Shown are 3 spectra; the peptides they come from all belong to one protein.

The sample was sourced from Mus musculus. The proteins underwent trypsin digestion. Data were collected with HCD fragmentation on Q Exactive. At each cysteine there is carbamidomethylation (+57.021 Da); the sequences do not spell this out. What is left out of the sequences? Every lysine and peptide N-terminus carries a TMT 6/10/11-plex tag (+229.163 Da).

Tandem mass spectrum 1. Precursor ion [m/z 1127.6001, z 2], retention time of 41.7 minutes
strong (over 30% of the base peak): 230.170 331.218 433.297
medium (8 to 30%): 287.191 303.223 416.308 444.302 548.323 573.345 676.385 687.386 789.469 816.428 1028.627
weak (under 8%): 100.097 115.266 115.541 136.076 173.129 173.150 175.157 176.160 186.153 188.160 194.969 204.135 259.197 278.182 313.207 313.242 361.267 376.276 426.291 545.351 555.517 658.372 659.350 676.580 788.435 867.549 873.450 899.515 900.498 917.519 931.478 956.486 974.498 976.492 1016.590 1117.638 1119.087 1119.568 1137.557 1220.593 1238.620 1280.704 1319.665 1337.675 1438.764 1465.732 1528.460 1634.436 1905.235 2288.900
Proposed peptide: TIENEGTYTVQIQDGK [99%]
Identified fragments:
m/z 376.276: y1 +K
m/z 433.297: y2 +G
m/z 548.323: y3 +D
m/z 676.385: y4 +Q
m/z 789.469: y5 +I
m/z 917.519: y6 +Q
m/z 1016.590: y7 +V
m/z 1117.638: y8 +T
m/z 1280.704: y9 +Y
m/z 1438.764: y11 +GT
m/z 331.218: b1 +T
m/z 444.302: b2 +I
m/z 573.345: b3 +E
m/z 687.386: b4 +N
m/z 816.428: b5 +E
m/z 873.450: b6 +G
m/z 974.498: b7 +T
m/z 1137.557: b8 +Y
m/z 1238.620: b9 +T
m/z 1337.675: b10 +V
m/z 1465.732: b11 +Q
m/z 658.372: y4-H2O
m/z 659.350: y4-NH3
m/z 899.515: y6-H2O
m/z 900.498: y6-NH3
m/z 426.291: b2-H2O
m/z 956.486: b7-H2O
m/z 1220.593: b9-H2O
m/z 1319.665: b10-H2O
m/z 303.223: a1
m/z 416.308: a2
m/z 545.351: a3
m/z 788.435: a5
m/z 1119.087: parent-NH3 2+
m/z 136.076: immonium Y
m/z 230.170: intact tag

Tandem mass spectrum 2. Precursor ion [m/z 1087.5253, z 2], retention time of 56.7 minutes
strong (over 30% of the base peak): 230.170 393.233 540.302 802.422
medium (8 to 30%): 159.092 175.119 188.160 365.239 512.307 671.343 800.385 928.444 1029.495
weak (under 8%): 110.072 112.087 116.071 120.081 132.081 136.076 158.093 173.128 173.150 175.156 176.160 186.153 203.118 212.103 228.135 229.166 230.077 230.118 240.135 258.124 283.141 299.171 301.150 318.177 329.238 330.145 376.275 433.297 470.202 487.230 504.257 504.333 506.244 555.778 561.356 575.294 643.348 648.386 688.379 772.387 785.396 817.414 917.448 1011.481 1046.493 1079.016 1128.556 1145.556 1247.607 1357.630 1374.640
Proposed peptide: YFMEQTVEDNLAWE(+14.02)R [90%]
Identified fragments:
m/z 175.119: y1 +R
m/z 318.177: y2 +E(+14.02)
m/z 504.257: y3 +W
m/z 575.294: y4 +A
m/z 688.379: y5 +L
m/z 802.422: y6 +N
m/z 917.448: y7 +D
m/z 1046.493: y8 +E
m/z 1145.556: y9 +V
m/z 393.233: b1 +Y
m/z 540.302: b2 +F
m/z 671.343: b3 +M
m/z 800.385: b4 +E
m/z 928.444: b5 +Q
m/z 1029.495: b6 +T
m/z 1128.556: b7 +V
m/z 158.093: y1-NH3
m/z 301.150: y2-NH3
m/z 487.230: y3-NH3
m/z 785.396: y6-NH3
m/z 1357.630: y11-NH3
m/z 1011.481: b6-H2O
m/z 365.239: a1
m/z 512.307: a2
m/z 643.348: a3
m/z 772.387: a4
m/z 1079.016: parent-NH3 2+
m/z 228.135: NL internal
m/z 230.077: DN internal
m/z 258.124: AW internal
m/z 299.171: NLA internal
m/z 330.145: WE(+14.02) internal
m/z 112.087: immonium R-NH3
m/z 120.081: immonium F
m/z 136.076: immonium Y
m/z 159.092: immonium W
m/z 230.170: intact tag

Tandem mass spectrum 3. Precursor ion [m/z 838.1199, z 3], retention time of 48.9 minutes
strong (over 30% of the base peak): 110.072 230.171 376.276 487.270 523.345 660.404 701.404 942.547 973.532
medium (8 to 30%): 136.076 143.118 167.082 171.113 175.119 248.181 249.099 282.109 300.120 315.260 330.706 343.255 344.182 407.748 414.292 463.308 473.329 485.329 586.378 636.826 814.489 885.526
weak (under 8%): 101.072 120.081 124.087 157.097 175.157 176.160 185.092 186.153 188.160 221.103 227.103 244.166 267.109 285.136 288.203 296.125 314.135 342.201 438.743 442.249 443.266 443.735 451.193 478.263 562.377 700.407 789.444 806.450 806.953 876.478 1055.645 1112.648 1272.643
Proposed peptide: IAATN(+0.98)LAGIGQPSDPSEHFK [99%]
Identified fragments:
m/z 376.276: y1 +K
m/z 523.345: y2 +F
m/z 660.404: y3 +H
m/z 330.706: y3 2+
m/z 789.444: y4 +E
m/z 876.478: y5 +S
m/z 438.743: y5 2+
m/z 973.532: y6 +P
m/z 487.270: y6 2+
m/z 1272.643: y9 +PSD
m/z 636.826: y9 2+
m/z 343.255: b1 +I
m/z 414.292: b2 +A
m/z 485.329: b3 +A
m/z 586.378: b4 +T
m/z 701.404: b5 +N(+0.98)
m/z 814.489: b6 +L
m/z 885.526: b7 +A
m/z 942.547: b8 +G
m/z 1112.648: b10 +IG
m/z 478.263: y6-H2O 2+
m/z 315.260: a1
m/z 143.118: GI-CO internal
m/z 157.097: PS-CO internal
m/z 167.082: PS-H2O internal
m/z 171.113: GI internal
m/z 185.092: PS internal
m/z 249.099: EH-H2O internal
m/z 267.109: EH internal
m/z 282.109: PSD-H2O internal
m/z 285.136: HF internal
m/z 296.125: PSE-H2O internal
m/z 300.120: PSD internal
m/z 314.135: PSE internal
m/z 451.193: PSEH internal
m/z 101.072: immonium Q
m/z 110.072: immonium H
m/z 120.081: immonium F
m/z 230.171: intact tag

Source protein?
Myomesin 2 (Myom2, Q14BI5).

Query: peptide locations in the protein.
YFMEQTVEDNLAWER (129-143), IAATNLAGIGQPSDPSEHFK (785-804), TIENEGTYTVQIQDGK (1081-1096).

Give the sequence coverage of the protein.
3% (51 of 1463 residues).